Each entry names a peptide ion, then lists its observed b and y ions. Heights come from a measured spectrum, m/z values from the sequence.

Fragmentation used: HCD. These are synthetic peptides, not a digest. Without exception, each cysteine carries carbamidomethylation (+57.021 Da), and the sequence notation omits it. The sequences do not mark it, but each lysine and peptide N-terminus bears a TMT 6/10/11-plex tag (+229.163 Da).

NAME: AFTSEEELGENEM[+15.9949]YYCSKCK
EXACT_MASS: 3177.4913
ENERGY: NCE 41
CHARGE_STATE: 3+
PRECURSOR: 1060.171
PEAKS
(301.207 1.00) "b_1"
(376.276 0.38) "y_1"
(447.286 0.08) "y_3 2+"
(448.276 0.65) "b_2"
(490.802 0.18) "y_4 2+"
(536.306 0.40) "y_2"
(549.323 0.50) "b_3"
(636.355 0.33) "b_4"
(652.349 0.14) "y_6 2+"
(733.880 0.11) "y_7 2+"
(765.398 0.55) "b_5"
(894.441 0.70) "b_6"
(980.596 0.16) "y_4"
(1023.483 0.93) "b_7"
(1136.567 0.31) "b_8"
(1140.627 0.22) "y_5"
(1193.589 0.13) "b_9"
(1303.690 0.06) "y_6"
(1322.631 0.09) "b_10"
(1436.674 0.07) "b_11"
$$$$

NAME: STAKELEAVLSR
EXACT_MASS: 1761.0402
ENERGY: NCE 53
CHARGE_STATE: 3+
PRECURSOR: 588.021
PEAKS
(175.119 1.00) "y_1"
(262.151 0.25) "y_2"
(317.202 0.32) "b_1"
(375.235 0.13) "y_3"
(418.250 0.26) "b_2"
(423.776 0.23) "b_4 2+"
(474.303 0.32) "y_4"
(488.297 0.75) "b_5 2+"
(489.287 0.24) "b_3"
(544.839 0.29) "b_6 2+"
(545.341 0.40) "y_5"
(609.361 0.49) "b_7 2+"
(644.879 0.08) "b_8 2+"
(674.383 0.07) "y_6"
(787.467 0.10) "y_7"
(916.510 0.05) "y_8"
$$$$

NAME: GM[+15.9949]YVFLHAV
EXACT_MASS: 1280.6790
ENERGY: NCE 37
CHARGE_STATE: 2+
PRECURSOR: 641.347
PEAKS
(118.086 0.02) "y_1"
(189.123 0.05) "y_2"
(287.192 0.04) "b_1"
(326.182 0.53) "y_3"
(434.227 0.10) "b_2"
(439.266 0.04) "y_4"
(547.289 0.12) "b_7 2+"
(582.807 0.04) "b_8 2+"
(586.335 0.03) "y_5"
(597.290 0.29) "b_3"
(696.359 0.63) "b_4"
(843.427 1.00) "b_5"
(956.511 0.67) "b_6"
$$$$

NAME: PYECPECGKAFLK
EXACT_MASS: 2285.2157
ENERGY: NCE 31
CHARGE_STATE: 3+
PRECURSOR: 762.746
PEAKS
(376.276 0.65) "y_1"
(489.360 0.22) "y_2"
(490.286 0.20) "b_2"
(532.865 0.07) "y_5 2+"
(561.376 0.21) "y_6 2+"
(619.329 0.57) "b_3"
(636.428 0.31) "y_3"
(641.391 0.57) "y_7 2+"
(705.913 0.05) "y_8 2+"
(707.465 0.42) "y_4"
(754.439 1.00) "y_9 2+"
(779.360 0.39) "b_4"
(790.386 0.49) "b_9 2+"
(825.905 0.38) "b_10 2+"
(834.454 0.93) "y_10 2+"
(898.976 0.41) "y_11 2+"
(955.981 0.36) "b_12 2+"
(980.507 0.18) "y_12 2+"
(1005.455 0.28) "b_6"
(1121.745 0.09) "y_6"
(1165.486 0.09) "b_7"
(1222.507 0.06) "b_8"
(1281.775 0.07) "y_7"
(1507.871 0.13) "y_9"
$$$$

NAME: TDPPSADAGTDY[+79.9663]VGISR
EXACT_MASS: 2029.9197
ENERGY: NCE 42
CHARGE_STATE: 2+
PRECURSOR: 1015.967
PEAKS
(175.119 0.12) "y_1"
(262.151 0.08) "y_2"
(331.218 0.17) "b_1"
(375.235 0.02) "y_3"
(432.257 0.07) "y_4"
(446.245 1.00) "b_2"
(531.325 0.03) "y_5"
(543.298 0.03) "b_3"
(727.382 0.02) "b_5"
(774.355 0.13) "y_6"
(798.419 0.01) "b_6"
(889.382 0.01) "y_7"
(913.446 0.03) "b_7"
(984.484 0.01) "b_8"
(1047.451 0.02) "y_9"
(1118.488 0.09) "y_10"
(1233.515 0.01) "y_11"
(1257.580 0.01) "b_11"
(1391.584 0.02) "y_13"
(1585.689 0.02) "y_15"
$$$$